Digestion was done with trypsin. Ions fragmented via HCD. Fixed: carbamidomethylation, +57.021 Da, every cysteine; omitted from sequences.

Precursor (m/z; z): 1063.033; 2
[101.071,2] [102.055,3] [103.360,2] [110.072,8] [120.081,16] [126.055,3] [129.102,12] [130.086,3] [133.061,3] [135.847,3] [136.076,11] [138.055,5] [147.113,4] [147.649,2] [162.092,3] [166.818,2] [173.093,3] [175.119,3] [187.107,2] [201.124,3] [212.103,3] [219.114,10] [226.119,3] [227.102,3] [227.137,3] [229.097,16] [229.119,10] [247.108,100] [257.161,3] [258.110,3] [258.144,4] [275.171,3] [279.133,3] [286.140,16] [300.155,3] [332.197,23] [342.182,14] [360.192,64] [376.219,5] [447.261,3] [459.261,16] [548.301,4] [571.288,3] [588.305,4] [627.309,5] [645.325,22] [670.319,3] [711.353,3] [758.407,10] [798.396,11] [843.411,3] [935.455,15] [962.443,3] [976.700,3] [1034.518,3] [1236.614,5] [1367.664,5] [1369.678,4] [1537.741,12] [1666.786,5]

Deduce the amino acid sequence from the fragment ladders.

The neutral mass calculated from the precursor m/z 1063.033 and charge 2+ is 2124.051 Da.

Here is the y series, read from the C-terminus and starting from water plus a proton (19.018):
y1 147.113: +128.095 = K
y2 275.171: +128.058 = Q
y3 376.219: +101.048 = T
y4 447.261: +71.042 = A
y5 548.301: +101.040 = T
y7 798.396: +250.095 = a gap (could be S + Y, in either order)
y8 935.455: +137.059 = H
y9 1034.518: +99.063 = V
y11 1236.614: +202.096 = a gap (could be A + M, or T + T, in either order)
y12 1367.664: +131.050 = M
Remainder from the last y ion to MH+: 757.39 = a gap, not read here

b ions, from the N-terminus, starting at a proton (1.007):
b2 247.108: +246.101 = a gap (could be M(+15.99) + V, in either order)
b3 360.192: +113.084 = L/I
b4 459.261: +99.069 = V
b5 588.305: +129.044 = E
b6 645.325: +57.020 = G
b7 758.407: +113.082 = L/I

So far the sequence reads <246.101>LVEGLM<202.096>VH<250.095>TATQK, with masses in place of the unread parts. Leu and Ile weigh the same, so both are written L.

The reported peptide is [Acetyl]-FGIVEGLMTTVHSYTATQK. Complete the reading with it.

The gap of 246.101 is [Acetyl]-FG, calculated 246.100.
The gap of 202.096 is TT, calculated 202.095.
The gap of 250.095 is SY, calculated 250.095.
Total: 2124.056 Da calculated, 2124.051 Da from the precursor.

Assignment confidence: 99%
Annotated peaks: 147.113 y1 | 275.171 y2 | 376.219 y3 | 447.261 y4 | 548.301 y5 | 798.396 y7 | 935.455 y8 | 1034.518 y9 | 1236.614 y11 | 1367.664 y12 | 1537.741 y14 | 1666.786 y15 | 247.108 b2 | 360.192 b3 | 459.261 b4 | 588.305 b5 | 645.325 b6 | 758.407 b7 | 129.102 y1-18 | 130.086 y1-17 | 257.161 y2-18 | 258.144 y2-17 | 229.097 b2-18 | 342.182 b3-18 | 627.309 b6-18 | 162.092 a1 | 219.114 a2 | 332.197 a3 | 173.093 int. TA | 201.124 int. TV | 229.119 int. VE | 286.140 int. VEG | 300.155 int. EGL | 101.071 Imm-Q | 102.055 Imm-E | 110.072 Imm-H | 120.081 Imm-F | 136.076 Imm-Y